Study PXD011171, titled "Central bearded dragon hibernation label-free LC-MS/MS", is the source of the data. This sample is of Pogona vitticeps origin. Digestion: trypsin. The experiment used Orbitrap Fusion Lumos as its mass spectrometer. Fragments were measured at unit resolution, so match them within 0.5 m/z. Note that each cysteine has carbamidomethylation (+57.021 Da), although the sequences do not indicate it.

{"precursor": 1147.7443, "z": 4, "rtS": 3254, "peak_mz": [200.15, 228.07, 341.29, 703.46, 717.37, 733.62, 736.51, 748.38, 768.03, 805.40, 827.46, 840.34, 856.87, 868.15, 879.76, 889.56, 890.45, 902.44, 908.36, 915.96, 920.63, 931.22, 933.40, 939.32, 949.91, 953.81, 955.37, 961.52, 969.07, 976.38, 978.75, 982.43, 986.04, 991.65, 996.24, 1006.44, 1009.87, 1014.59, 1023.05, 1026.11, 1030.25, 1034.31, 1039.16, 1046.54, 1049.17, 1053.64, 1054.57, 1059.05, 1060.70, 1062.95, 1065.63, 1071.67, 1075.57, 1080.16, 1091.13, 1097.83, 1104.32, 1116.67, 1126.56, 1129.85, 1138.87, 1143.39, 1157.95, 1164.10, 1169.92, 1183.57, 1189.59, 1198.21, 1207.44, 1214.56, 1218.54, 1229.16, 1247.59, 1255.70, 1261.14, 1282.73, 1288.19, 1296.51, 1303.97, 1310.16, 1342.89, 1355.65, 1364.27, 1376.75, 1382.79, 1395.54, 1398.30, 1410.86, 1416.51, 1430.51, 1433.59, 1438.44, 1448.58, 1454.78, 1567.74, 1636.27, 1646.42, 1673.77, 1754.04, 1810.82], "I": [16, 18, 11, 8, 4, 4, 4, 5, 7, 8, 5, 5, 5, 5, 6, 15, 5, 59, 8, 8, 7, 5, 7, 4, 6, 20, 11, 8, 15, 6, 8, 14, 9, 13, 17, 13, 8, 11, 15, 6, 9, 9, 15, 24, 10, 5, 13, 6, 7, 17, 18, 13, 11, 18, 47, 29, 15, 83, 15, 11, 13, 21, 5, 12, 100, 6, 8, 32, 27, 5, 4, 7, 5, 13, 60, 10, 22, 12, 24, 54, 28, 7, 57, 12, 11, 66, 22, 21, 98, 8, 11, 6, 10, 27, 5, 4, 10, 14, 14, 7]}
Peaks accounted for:
748.38,y6
805.40,y7 +G
902.44,y8 +P
703.46,y12^2
768.03,y13^2 +E
889.56,y15^2 +EN
1198.21,y21^2
1255.70,y22^2 +D
1430.51,y25^2 +PRP
1673.77,y30^2
1754.04,y31^2 +C
1207.44,y32^3 +I
1364.27,y35^3 +YM[Oxidation]C
1416.51,y37^3 +GT
228.07,b2 +NL
341.29,b3 +I
991.65,b17^2
1636.27,y29-H2O^2
200.15,a2
1054.57,a9
1214.56,a10
1169.92,y20^2 or y31^3
1143.39,parent-H2O^4
Peptide call: NLIGTYM[Oxidation]CICGPGFQPRPDGEGCVDENECQSKPGLCENGR
Estimated confidence: 98%
Alternatives: n/a
PTMs: oxidation on M7
Elemental formula: C186H291N57O67S6
Error: +0.9 ppm
Intensity explained: 34%
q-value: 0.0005
Species: Pogona vitticeps
Neutral mass: 4586.948 Da
Order not shown by the fragments: N1-L2, G4-T5, Y6-C8, G11-Q15, P16-R17, G20-D25, E26-N27, C29-K32, L35-R40